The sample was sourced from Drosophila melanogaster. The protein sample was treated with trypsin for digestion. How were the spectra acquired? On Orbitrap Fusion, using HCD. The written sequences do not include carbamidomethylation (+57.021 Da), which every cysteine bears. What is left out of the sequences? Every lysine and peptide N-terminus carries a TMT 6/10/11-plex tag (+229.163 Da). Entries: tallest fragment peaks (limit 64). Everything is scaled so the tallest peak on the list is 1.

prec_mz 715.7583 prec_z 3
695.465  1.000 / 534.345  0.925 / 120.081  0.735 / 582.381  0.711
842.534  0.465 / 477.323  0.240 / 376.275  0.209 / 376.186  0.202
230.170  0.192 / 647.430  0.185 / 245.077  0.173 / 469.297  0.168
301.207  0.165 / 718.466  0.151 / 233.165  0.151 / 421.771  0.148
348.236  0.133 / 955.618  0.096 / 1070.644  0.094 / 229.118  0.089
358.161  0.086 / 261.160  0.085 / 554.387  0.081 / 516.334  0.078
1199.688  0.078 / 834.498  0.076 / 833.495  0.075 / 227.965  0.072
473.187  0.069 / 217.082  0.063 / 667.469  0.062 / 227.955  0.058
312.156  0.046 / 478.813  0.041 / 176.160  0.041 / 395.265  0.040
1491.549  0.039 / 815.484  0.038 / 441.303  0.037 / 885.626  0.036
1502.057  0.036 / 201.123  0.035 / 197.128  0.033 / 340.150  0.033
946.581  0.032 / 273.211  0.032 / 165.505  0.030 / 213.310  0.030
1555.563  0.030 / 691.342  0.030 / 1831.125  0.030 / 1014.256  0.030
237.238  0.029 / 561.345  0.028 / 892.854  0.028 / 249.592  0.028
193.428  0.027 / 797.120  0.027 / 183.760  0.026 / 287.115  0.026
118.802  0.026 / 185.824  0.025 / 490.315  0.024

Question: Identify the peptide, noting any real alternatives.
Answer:
#1 APAIIFIDELDAIGTK 99%

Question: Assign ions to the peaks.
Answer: 376.275 y1+ | 477.323 y2+ | 534.345 y3+ | 647.430 y4+ | 718.466 y5+ | 833.495 y6+ | 946.581 y7+ | 301.207 b1+ | 469.297 b3+ | 582.381 b4+ | 695.465 b5+ | 842.534 b6+ | 955.618 b7+ | 1070.644 b8+ | 1199.688 b9+ | 516.334 y3-H2O+ | 815.484 y6-H2O+ | 273.211 a1+ | 441.303 a3+ | 554.387 a4+ | 667.469 a5+ | 201.123 internal-ID-CO | 217.082 internal-DE-CO | 229.118 internal-ID | 233.165 internal-IF-CO | 245.077 internal-DE | 261.160 internal-IF | 340.150 internal-IDE-H2O | 358.161 internal-IDE | 376.186 internal-FID | 395.265 internal-PAII | 473.187 internal-DELD | 120.081 imm F | 230.170 whole tag | 834.498 y6+ isotope

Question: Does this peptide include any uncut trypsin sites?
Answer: Zero missed sites.

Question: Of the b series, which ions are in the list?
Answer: b1, b3, b4, b5, b6, b7, b8 and b9.

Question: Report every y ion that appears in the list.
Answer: y1, y2, y3, y4, y5, y6 and y7.